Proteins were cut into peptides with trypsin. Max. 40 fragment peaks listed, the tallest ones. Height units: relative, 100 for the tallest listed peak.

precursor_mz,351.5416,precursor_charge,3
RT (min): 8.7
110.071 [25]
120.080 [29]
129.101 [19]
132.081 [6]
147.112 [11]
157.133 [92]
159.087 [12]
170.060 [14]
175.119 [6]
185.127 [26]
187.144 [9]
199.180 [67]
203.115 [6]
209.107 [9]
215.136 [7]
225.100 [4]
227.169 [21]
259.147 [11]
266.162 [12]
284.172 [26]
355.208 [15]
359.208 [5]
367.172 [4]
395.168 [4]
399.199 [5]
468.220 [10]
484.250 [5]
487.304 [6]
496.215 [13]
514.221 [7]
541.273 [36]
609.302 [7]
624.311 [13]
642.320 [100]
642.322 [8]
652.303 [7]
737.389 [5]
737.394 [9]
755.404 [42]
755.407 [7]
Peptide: ALILTGEAHK
Probability: 99%
PTMs: none | Chemical formula: C47H81N13O14 | Backbone bonds with an ion: 8 of 9 | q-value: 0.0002 | Residues whose order the peaks leave open: A1-L2
Marked peaks:
110.071: Imm-H
129.101: y1-H2O
147.112: y1
157.133: a2
185.127: b2
187.144: int. LT-CO
215.136: int. LT
266.162: y2-H2O
284.172: y2
355.208: y3
395.168: int. GEAH
484.250: y4
541.273: y5
624.311: y6-H2O
642.320: y6
737.394: y7-H2O
755.404: y7